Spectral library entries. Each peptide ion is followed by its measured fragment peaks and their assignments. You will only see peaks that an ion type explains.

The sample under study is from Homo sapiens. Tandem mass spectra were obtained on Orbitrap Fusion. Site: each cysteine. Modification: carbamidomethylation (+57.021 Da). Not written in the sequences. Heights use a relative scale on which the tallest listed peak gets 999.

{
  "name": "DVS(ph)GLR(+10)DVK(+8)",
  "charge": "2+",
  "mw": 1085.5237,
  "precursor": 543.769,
  "ms2": {"137.116": [260, "y1-H2O"],"155.127": [290, "y1"],"187.107": [407, "a2"],"215.102": [49, "b2"],"236.184": [71, "y2-H2O"],"254.195": [890, "y2"],"284.123": [80, "b3-H3PO4"],"368.187": [44, "b7-H3PO4 2+"],"387.732": [253, "y7-H3PO4 2+"],"437.267": [377, "y8-H3PO4 2+"],"486.270": [118, "y8 2+"],"494.781": [978, "prec-H3PO4 2+"],"535.333": [42, "y4"],"620.338": [184, "b6-H3PO4"],"705.435": [155, "y6"],"718.337": [60, "b6"],"735.365": [999, "b7-H3PO4"],"774.458": [229, "y7-H3PO4"],"833.345": [74, "b7"],"834.433": [142, "b8-H3PO4"],"872.437": [45, "y7"]}
}
Confidence in the match: 99%

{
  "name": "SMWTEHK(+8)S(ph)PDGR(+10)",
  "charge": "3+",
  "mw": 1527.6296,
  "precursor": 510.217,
  "ms2": {"159.089": [771, "immonium W"],"191.082": [991, "a2"],"219.077": [166, "b2"],"242.145": [999, "y2"],"267.105": [90, "int(EH)"],"274.172": [156, "int(HK(+8))"],"357.171": [90, "y3"],"368.152": [103, "int(TEH)"],"398.707": [253, "y7-H3PO4 2+"],"447.693": [171, "y7 2+"],"454.221": [875, "y4"],"463.226": [116, "y8-H3PO4 2+"],"513.750": [418, "y9-H3PO4 2+"],"523.242": [499, "y5-H3PO4"],"562.738": [226, "y9 2+"],"606.787": [949, "y10-H3PO4 2+"],"621.217": [114, "y5"],"655.775": [272, "y10 2+"],"659.346": [213, "y6-H3PO4"],"672.311": [122, "y11-H3PO4 2+"],"796.402": [149, "y7-H3PO4"]}
}
Confidence in the match: 99%

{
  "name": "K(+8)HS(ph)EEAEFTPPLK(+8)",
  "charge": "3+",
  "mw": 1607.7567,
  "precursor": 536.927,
  "ms2": {"120.079": [289, "immonium F"],"137.115": [82, "y1-H2O"],"155.125": [81, "y1"],"231.659": [85, "y4 2+"],"249.119": [53, "int(FT)"],"274.171": [88, "b2"],"308.192": [63, "int(PPL)"],"350.128": [94, "b5 2+"],"365.258": [212, "y3"],"385.646": [150, "b6 2+"],"444.299": [55, "y4-H2O"],"450.165": [92, "b7 2+"],"462.310": [999, "y4"],"563.355": [187, "y5"],"601.274": [73, "b5-H3PO4"],"672.308": [122, "b6-H3PO4"],"710.420": [226, "y6"],"770.285": [86, "b6"],"801.346": [127, "b7-H3PO4"],"821.448": [53, "y7-H2O"],"839.456": [108, "y7"],"899.327": [125, "b7"]}
}
Confidence in the match: 99%

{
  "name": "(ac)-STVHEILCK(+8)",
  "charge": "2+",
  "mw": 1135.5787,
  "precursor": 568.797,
  "ms2": {"133.042": [176, "immonium C(cam)"],"137.114": [230, "y1-H2O"],"155.125": [274, "y1"],"213.084": [516, "b2-H2O"],"267.107": [135, "int(HE)"],"297.146": [146, "y2-H2O"],"315.153": [592, "y2"],"380.185": [130, "int(HEI)"],"404.212": [937, "y6 2+"],"453.749": [165, "y7 2+"],"467.220": [298, "b4"],"493.272": [308, "int(HEIL)"],"541.323": [206, "y4"],"559.783": [274, "prec-H2O 2+"],"596.261": [665, "b5"],"670.360": [435, "y5"],"709.338": [682, "b6"],"807.411": [999, "y6"],"822.420": [348, "b7"]}
}
Confidence in the match: 99%